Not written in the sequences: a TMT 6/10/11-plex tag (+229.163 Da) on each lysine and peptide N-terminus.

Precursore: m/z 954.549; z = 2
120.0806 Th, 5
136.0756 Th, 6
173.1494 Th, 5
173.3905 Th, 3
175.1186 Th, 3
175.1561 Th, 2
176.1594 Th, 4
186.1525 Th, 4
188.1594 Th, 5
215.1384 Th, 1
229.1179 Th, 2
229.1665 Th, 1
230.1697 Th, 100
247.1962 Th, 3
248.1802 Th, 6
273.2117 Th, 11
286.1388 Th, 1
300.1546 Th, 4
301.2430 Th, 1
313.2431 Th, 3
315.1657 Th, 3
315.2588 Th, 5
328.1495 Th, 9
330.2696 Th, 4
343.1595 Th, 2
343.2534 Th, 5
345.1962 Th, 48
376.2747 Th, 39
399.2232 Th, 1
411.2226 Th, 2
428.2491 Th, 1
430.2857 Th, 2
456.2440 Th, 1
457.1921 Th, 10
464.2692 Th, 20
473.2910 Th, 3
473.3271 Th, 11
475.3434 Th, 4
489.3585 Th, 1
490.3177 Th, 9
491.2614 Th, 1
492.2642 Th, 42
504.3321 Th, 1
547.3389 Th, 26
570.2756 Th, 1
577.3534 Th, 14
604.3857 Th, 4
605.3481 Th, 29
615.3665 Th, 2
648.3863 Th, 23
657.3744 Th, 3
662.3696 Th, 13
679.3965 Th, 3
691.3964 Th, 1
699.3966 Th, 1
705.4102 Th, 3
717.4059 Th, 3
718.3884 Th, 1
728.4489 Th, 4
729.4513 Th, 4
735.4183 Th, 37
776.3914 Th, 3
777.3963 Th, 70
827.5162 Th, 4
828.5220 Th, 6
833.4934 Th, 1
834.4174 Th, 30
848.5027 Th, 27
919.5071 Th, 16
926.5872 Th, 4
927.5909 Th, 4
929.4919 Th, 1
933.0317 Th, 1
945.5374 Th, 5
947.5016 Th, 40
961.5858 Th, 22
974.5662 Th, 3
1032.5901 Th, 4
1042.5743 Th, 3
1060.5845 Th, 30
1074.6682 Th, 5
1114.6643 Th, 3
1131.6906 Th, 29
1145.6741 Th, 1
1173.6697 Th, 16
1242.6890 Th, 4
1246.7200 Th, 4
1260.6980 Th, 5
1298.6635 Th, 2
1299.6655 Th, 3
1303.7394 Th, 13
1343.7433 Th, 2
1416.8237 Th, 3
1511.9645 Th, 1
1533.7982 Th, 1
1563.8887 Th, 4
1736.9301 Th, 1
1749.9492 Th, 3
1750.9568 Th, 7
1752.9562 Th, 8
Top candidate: DFLGDGLLLSTGNK, 99%
Modified residues: only the fixed ones
Elemental formula: C80[13C]8H144N18[15N]2O26
Calculated monoisotopic mass: 1907.0770 Da
Explained intensity: 79%
Order not shown by the fragments: none
Assignments: 376.2747: y1, 490.3177: y2, 547.3389: y3, 648.3863: y4, 735.4183: y5, 848.5027: y6, 961.5858: y7, 1074.6682: y8, 1131.6906: y9, 1246.7200: y10, 1303.7394: y11, 1416.8237: y12, 1563.8887: y13, 345.1962: b1, 492.2642: b2, 605.3481: b3, 662.3696: b4, 777.3963: b5, 834.4174: b6, 947.5016: b7, 1060.5845: b8, 1173.6697: b9, 1260.6980: b10, 473.2910: y2-NH3, 717.4059: y5-H2O, 718.3884: y5-NH3, 1114.6643: y9-NH3, 929.4919: b7-H2O, 1042.5743: b8-H2O, 1242.6890: b10-H2O, 1343.7433: b11-H2O, 464.2692: a2, 577.3534: a3, 919.5071: a7, 1032.5901: a8, 1145.6741: a9, 945.5374: precursor-H2O++, 286.1388: LGD internal, 343.1595: LGDG internal, 399.2232: DGLL internal, 120.0806: imm. F, 230.1697: tag ion

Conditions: Species: Drosophila melanogaster. Recorded for this sample: run type: fraction series; strain: w1118; material: thorax (skeletal muscle), male; mixed conditions: age 1 week and 8 weeks; fraction: 1. Proteins were cut into peptides with trypsin. Spectra were acquired by HCD fragmentation; the instrument was Orbitrap Fusion.